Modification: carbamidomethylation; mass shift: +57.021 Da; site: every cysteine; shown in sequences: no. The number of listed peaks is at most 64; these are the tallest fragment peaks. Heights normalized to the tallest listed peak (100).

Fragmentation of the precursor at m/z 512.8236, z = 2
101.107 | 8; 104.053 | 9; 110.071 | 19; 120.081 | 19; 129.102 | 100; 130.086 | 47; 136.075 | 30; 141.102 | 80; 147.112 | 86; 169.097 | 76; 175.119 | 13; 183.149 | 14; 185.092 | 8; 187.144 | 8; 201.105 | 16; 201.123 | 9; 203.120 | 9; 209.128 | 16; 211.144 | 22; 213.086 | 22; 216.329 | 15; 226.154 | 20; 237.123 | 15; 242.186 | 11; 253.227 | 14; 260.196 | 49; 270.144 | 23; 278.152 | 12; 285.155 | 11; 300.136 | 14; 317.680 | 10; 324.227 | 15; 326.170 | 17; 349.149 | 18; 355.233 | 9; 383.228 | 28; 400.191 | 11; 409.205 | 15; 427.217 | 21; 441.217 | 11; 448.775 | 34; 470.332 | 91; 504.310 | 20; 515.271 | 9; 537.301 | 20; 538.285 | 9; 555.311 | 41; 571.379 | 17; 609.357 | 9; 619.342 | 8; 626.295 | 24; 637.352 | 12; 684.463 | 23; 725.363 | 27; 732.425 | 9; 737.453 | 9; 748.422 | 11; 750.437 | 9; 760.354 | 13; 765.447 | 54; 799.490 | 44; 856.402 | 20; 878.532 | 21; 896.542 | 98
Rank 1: KPDLTPLLK
Confidence: possible, 50%
Alternative assignments: KPDLTPLIK [possible, 50%]
Assignments under the best match: 101.11 a1, 129.10 y1-H2O, 130.09 y1-NH3, 147.11 y1, 183.15 internal-PL-CO, 185.09 internal-PD-CO, 209.13 b2-NH3, 211.14 internal-PL, 213.09 internal-PD, 226.15 b2, 242.19 y2-H2O, 260.20 y2, 317.68 b6-H2O++, 324.23 internal-PLL, 326.17 internal-PDL, 383.23 b7++, 427.22 internal-PDLT, 448.78 y8++, 470.33 y4, 504.31 precursor-NH3++, 537.30 b5-H2O, 538.29 b5-NH3, 555.31 b5, 571.38 y5, 637.35 internal-PDLTPL, 684.46 y6, 737.45 a7, 748.42 b7-NH3, 765.45 b7, 799.49 y7, 878.53 b8, 896.54 y8

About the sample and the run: Sample conditions: organism: microbial mat metagenome (Epsilon- and Gammaproteobacteria); material: filamentous microbial biofilm; setting: shallow-water marine gas vent, about 3 m depth; extract: total protein, Laemmli buffer and urea, in-gel trypsin digest; method: label-free nanoLC-MS/MS, C18, Q Exactive HF, data-dependent acquisition. The protein sample was treated with trypsin for digestion.